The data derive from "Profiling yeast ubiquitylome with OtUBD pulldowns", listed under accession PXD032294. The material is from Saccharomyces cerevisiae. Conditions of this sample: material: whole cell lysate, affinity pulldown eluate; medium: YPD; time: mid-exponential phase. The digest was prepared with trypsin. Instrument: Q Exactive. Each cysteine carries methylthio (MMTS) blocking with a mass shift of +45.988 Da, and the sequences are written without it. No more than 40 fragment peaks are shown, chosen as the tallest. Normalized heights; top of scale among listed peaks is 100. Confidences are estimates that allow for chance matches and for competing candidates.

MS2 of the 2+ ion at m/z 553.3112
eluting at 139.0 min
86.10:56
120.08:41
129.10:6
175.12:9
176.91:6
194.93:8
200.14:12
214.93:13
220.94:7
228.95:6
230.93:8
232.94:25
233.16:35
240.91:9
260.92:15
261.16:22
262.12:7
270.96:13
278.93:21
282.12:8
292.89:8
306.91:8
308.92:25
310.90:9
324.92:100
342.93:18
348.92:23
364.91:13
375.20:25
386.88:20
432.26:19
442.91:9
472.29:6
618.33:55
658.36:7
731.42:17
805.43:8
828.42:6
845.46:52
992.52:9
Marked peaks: 86.10 = L/I immonium, 120.08 = F immonium, 175.12 = y1+, 233.16 = a2+, 261.16 = b2+, 262.12 = internal FN, 375.20 = b3+, 432.26 = y4+, 618.33 = y5+, 731.42 = y6+, 828.42 = y7-NH3+, 845.46 = y7+, 992.52 = y8+
Peptide: LFNIWGTVR
Confidence: almost certain
Modified residues: none; Chemical formula: C53H80N14O12; Matched intensity: 46%; Order taken from the database: G6-V8